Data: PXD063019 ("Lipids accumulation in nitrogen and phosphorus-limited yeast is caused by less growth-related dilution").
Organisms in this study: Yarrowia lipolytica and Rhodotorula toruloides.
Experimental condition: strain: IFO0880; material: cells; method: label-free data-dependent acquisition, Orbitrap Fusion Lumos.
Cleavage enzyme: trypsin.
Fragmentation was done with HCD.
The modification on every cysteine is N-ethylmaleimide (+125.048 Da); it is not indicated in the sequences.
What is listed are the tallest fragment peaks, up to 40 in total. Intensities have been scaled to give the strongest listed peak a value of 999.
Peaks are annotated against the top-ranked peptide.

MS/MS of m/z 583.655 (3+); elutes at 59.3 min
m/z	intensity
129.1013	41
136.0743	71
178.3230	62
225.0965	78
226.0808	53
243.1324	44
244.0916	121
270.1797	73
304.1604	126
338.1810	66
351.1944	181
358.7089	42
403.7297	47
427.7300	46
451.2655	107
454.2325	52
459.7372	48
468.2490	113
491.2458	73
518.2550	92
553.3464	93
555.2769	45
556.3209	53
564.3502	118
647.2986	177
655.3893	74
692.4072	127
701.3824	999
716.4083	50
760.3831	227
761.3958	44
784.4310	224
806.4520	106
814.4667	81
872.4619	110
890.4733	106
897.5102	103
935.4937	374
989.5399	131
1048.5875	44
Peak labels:
ion	m/z
y1-H2O	129.10
b2	225.10
int(NE-H2O)	226.08
int(EI)	243.13
int(NE)	244.09
b3	338.18
y6++	351.19
b7++	403.73
b4	451.27
int(NEIP)	454.23
b8-NH3++	459.74
b8++	468.25
y4	491.25
int(PLNET)	555.28
b5	564.35
b6	692.41
y6	701.38
b7	806.45
y7	814.47
b8	935.49
b9	1048.59
Proposed sequence: SHLLLQNEIPLNETK (very high)
Modified residues: none
Calculated mass: 1747.9468 Da
Bonds covered: 9 of 14
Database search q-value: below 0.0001